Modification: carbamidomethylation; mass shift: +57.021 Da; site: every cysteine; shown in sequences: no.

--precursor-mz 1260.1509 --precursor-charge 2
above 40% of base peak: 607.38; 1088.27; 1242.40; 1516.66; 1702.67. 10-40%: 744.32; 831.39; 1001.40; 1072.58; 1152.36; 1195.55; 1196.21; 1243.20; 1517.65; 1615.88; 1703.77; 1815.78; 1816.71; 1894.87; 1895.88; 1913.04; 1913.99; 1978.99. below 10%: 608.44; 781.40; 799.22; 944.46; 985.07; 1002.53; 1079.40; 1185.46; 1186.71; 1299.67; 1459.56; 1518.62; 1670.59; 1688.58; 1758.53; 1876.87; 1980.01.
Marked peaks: 607.38 y5 | 608.44 y5 iso1 | 744.32 y6 | 799.22 b7-H2O or y15-H2O²⁺ | 831.39 y7 | 944.46 y8 | 1001.40 y9 | 1002.53 y9 iso1 | 1072.58 y10 | 1088.27 y20²⁺ | 1152.36 y21²⁺ | 1185.46 y11 | 1195.55 y22²⁺ | 1299.67 y12 | 1459.56 y13 | 1516.66 y14 | 1517.65 y14 iso1 | 1615.88 y15 | 1670.59 b16-H2O | 1702.67 y16 | 1703.77 y16 iso1 | 1815.78 y17 | 1816.71 y17 iso1 | 1894.87 b18-H2O | 1913.04 b18 | 1913.99 b18 iso1 | 1978.99 y18 | 1980.01 y18 iso1
Best match: ESKPVYISVGCNLAGLSHPTFSR - 99%
Mods: only the fixed ones; Matched intensity: 75%; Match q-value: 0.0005; Measured neutral mass: 2518.287 Da; Residues the ladder does not order: P4-V5, P19-R23

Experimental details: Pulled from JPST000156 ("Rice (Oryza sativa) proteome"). This sample is of Oryza sativa origin. Recorded for this sample: material: undifferentiated cultured cells; extract: tryptic digest; fraction: IEF fraction 5. Proteolysis was carried out with trypsin. Mass spectrometer used: LTQ Orbitrap. MS2 resolution: low (0.5 m/z tolerance).